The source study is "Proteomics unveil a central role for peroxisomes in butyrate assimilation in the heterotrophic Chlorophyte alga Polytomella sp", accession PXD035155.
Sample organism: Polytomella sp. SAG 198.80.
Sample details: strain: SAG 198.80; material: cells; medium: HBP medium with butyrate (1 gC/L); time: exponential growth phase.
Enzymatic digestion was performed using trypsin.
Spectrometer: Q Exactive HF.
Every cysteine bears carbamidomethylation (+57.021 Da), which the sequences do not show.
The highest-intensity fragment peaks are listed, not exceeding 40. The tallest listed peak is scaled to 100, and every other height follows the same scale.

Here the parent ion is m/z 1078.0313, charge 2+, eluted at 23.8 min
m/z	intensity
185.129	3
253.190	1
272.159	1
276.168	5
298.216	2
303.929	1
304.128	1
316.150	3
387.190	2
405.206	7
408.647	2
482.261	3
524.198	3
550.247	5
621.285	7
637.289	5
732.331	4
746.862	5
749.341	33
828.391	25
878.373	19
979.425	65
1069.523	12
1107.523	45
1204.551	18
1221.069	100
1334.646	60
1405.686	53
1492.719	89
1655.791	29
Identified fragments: 276.168 y2; 405.206 y3; 621.285 y5; 749.341 y7; 878.373 y8; 979.425 y9; 1107.523 y10; 1334.646 y12; 1405.686 y13; 1492.719 y14; 746.862 y14++; 1655.791 y15; 828.391 y15++; 185.129 b2; 298.216 b3; 1204.551 y11-NH3; 482.261 b5-H2O; 1069.523 parent-NH3++; 272.159 internal-ALS; 316.150 internal-LSD
Peptide call: LALSDYSALNKTEGATDETR
How sure: 99%
Modifications: none
Molecular formula: C90H147N25O36
Calculated monoisotopic mass: 2154.0441 Da
Mass error: +1.9 ppm
Bond coverage: 13 of 19
From protein: PB1 domain-containing protein (PPAR00522_LOCUS13407, A0A7S0V5M7)
Residues: 120-139
Measured neutral mass: 2154.048 Da
Order taken from the database: L1-A2, S4-D5, L9-N10, G14-A15, T16-D17, T19-R20